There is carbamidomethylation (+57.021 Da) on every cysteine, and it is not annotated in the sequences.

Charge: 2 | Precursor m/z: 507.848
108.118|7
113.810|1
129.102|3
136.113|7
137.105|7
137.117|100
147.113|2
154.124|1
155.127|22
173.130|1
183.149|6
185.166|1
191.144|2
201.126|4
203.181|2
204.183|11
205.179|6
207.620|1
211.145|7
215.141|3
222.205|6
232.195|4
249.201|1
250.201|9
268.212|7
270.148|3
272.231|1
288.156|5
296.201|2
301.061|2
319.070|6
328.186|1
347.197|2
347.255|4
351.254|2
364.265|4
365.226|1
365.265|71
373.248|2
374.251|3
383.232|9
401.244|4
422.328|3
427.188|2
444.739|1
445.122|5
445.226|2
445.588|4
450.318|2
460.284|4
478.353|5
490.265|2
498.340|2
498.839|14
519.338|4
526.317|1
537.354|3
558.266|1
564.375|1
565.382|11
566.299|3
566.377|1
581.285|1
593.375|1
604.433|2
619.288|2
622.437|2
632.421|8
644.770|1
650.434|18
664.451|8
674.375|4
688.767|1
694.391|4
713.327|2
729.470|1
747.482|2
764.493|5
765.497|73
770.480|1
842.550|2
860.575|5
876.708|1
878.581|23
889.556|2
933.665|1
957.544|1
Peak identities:
  137.117 y1-H2O
  765.497 y7
  365.265 y3
  878.581 y8
  155.127 y1
  650.434 b6
  498.839 parent-H2O²⁺
  565.382 y5
  250.201 b2
  664.451 y6
  632.421 b6-H2O
  268.212 y2
  211.145 internal-IP
  222.205 a2
  183.149 internal-IP-CO
  478.353 y4
  860.575 b8
  288.156 internal-TVS
  347.255 y3-H2O
  401.244 internal-ITVS
  519.338 b5-H2O
  201.126 internal-TV
  537.354 b5
  270.148 internal-TVS-H2O
  422.328 a4
  215.141 internal-IT
  374.251 b7²⁺
  747.482 b7
  450.318 b4
  622.437 a6
  351.254 b3
  729.470 b7-H2O
  566.377 y5 iso1
  173.130 internal-TV-CO
Candidate sequences:
#1 K(+8.01)ITVSIPLK(+8.01), probability 99%
Modifications: a heavy SILAC label on K1 and a heavy SILAC label on K9
Molecular formula: C35[13C]12H87N7[15N]4O12
Intensity explained: 75%
Cleavages seen: 8 of 8
Taxon: Escherichia coli
Precursor neutral mass: 1013.681 Da
Residues the ladder does not order: none

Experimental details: The sample comes from Escherichia coli. Proteins were proteolysed with trypsin. The spectra come from LTQ Orbitrap Elite, and fragmentation was by HCD.